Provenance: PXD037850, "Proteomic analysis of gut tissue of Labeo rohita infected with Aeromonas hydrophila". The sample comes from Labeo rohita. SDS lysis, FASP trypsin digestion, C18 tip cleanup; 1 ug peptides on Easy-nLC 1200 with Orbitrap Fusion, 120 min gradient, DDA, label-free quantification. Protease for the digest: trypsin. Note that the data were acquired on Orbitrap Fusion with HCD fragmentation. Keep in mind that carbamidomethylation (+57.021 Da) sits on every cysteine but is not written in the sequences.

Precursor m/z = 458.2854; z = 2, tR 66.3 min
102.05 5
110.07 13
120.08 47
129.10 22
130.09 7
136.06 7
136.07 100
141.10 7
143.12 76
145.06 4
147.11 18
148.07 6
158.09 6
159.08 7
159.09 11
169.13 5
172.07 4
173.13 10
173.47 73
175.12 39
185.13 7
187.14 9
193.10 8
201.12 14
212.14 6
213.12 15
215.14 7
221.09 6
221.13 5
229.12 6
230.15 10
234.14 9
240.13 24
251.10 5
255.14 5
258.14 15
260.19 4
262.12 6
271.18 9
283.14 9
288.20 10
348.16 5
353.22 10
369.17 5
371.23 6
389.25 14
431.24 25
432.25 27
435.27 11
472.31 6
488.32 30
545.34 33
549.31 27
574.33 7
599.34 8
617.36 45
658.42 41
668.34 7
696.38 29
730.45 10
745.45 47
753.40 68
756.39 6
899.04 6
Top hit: EKLEKLR
Confidence: low, 55%
Measured neutral mass: 914.556 Da
Matched peaks:
m/z 175.12: y1
m/z 288.20: y2
m/z 545.34: y4
m/z 658.42: y5
m/z 258.14: b2
m/z 371.23: b3
m/z 158.09: y1-NH3
m/z 271.18: y2-NH3
m/z 240.13: b2-H2O
m/z 353.22: b3-H2O
m/z 102.05: a1
m/z 230.15: a2